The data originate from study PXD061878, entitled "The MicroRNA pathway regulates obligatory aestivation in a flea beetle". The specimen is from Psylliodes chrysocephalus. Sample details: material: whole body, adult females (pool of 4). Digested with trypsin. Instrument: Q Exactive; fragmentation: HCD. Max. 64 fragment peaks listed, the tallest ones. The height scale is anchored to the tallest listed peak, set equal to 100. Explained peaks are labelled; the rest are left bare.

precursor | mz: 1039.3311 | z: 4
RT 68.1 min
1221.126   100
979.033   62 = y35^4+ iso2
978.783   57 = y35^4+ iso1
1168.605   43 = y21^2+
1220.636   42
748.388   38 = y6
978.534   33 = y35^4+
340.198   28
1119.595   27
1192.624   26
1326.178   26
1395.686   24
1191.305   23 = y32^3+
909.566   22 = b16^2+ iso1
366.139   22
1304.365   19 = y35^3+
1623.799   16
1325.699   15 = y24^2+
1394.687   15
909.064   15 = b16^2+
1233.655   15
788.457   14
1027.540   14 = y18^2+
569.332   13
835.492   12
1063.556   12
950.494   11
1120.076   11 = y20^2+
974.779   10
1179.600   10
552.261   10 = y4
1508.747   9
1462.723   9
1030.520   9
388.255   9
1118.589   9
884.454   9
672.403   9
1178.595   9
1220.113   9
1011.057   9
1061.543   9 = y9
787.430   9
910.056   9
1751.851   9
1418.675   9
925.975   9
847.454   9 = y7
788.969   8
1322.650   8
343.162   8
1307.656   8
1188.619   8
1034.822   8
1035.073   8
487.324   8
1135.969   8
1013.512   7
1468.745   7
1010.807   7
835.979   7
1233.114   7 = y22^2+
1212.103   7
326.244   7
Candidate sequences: {"IKPNKPIVIITWVGKEPNAPSILLNSHMDVVPVFEEK picked at isotope +2": 0.90}
Formula: C193H311N47O52S
Intensity explained: 36%
Source protein: N-acyl-aliphatic-L-amino acid amidohydrolase (PSYICH_LOCUS15695, A0A9P0DDZ4)
Organism: Psylliodes chrysocephalus
Stretches of unproven order: I1-K2, P3-K5, P6-V13, G14-K15, N18-A19, P20-M28, D29-V30, P32-V33, F34-K37